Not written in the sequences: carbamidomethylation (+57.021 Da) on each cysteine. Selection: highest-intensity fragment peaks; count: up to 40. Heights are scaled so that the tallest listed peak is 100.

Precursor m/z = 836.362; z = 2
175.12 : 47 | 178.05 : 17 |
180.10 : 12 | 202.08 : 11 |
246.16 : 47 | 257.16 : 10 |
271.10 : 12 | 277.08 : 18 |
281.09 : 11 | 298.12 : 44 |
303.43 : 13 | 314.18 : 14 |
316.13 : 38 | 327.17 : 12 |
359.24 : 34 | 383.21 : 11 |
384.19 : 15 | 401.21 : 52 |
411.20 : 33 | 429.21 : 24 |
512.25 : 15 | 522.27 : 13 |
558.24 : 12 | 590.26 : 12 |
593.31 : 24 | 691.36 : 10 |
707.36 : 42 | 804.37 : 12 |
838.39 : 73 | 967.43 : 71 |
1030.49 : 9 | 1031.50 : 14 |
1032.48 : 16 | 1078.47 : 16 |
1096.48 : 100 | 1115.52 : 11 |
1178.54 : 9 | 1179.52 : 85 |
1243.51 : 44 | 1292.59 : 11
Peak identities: 175.12 y1 +R | 246.16 y2 +A | 359.24 y3 +L | 522.27 y4 +M[Dioxidation] | 593.31 y5 +A | 707.36 y6 +N | 838.39 y7 +M | 967.43 y8 +E | 1096.48 y9 +E | 1243.51 y10 +M[Oxidation] | 202.08 b3 +SGG | 316.13 b5 +GG | 429.21 b6 +L | 1078.47 y9-H2O | 1179.52 y10-CH4SO | 1292.59 y11-CH4SO | 298.12 b5-H2O | 411.20 b6-H2O | 512.25 b7-CH4SO | 401.21 a6 | 277.08 int. M[Oxidation]E
Proposed peptide: SGGGGLM[Oxidation]EEMNAM[Dioxidation]LAR, 0.90
Modifications: oxidation on M7 and dioxidation on M13
Formula: C64H110N20O26S3
Matched intensity: 79%
Bonds covered: 12 of 15
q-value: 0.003
Protein match: Vasodilator-stimulated phosphoprotein (VASP, P50552)
Position in protein: 258-273
Taxon: Homo sapiens
Residues whose order the peaks leave open: S1-G3

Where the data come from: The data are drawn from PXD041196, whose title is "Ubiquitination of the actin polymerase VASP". Sampled organism(s): Homo sapiens. Conditions of this sample: strain: HEK293; material: immunoprecipitated Myc-VASP gel band; genotype: overexpression of Myc-tagged human VASP; treatment: MG-132; dose: 10 µM; time: 1 h; extract: Myc immunoprecipitation. Proteolysis was carried out with trypsin. Spectra from Q Exactive HF, fragmentation method HCD.